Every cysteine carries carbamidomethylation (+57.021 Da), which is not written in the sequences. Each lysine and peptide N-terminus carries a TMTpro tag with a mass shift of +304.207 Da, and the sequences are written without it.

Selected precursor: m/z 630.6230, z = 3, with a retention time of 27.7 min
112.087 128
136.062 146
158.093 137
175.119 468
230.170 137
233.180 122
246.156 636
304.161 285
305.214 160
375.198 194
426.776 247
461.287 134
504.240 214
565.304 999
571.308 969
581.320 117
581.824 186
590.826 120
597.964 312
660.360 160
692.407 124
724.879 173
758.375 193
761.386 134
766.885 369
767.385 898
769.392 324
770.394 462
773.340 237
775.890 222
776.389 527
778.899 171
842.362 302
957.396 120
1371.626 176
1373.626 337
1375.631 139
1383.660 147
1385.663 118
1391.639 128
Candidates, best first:
1. KDS(+79.97)AS(+79.97)EEEAR | 0.99
Elemental formula: C59[13C]14H124N16[15N]4O33P2
Theoretical neutral mass: 1888.8466 Da
Matched intensity: 26%
Bond coverage: 5 of 9
Taxon: Homo sapiens
Observed mass: 1888.847 Da
Order taken from the database: K1-D2, S3-E6
Marked peaks:
112.087 128 imm(R-NH3)
136.062 146 ?
158.093 137 y1-NH3
175.119 468 y1
230.170 137 ?
233.180 122 ?
246.156 636 y2
304.161 285 ?
305.214 160 cleaved tag
375.198 194 y3
426.776 247 b2++
461.287 134 b3-H3PO4++
504.240 214 y4
565.304 999 ?
571.308 969 ?
581.320 117 ?
581.824 186 ?
590.826 120 ?
597.964 312 precursor-H3PO4+++
660.360 160 ?
692.407 124 ?
724.879 173 ?
758.375 193 ?
761.386 134 ?
766.885 369 ?
767.385 898 ?
769.392 324 ?
770.394 462 ?
773.340 237 y7-H3PO4
775.890 222 ?
776.389 527 ?
778.899 171 ?
842.362 302 ?
957.396 120 ?
1371.626 176 ?
1373.626 337 ?
1375.631 139 ?
1383.660 147 ?
1385.663 118 ?
1391.639 128 ?

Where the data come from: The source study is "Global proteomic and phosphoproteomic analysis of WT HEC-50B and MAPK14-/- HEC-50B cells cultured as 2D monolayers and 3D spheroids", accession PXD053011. The sample is from Homo sapiens. Sample details: strain: HEC-50B; material: cells; time: 12 days culture; extract: phosphopeptides (Fe-NTA enrichment); mixed conditions: wild type and MAPK14 knockout, 2D monolayer and 3D spheroid; fraction: 1. The peptides come from proteins digested with trypsin. Acquisition: HCD on Orbitrap Exploris 480.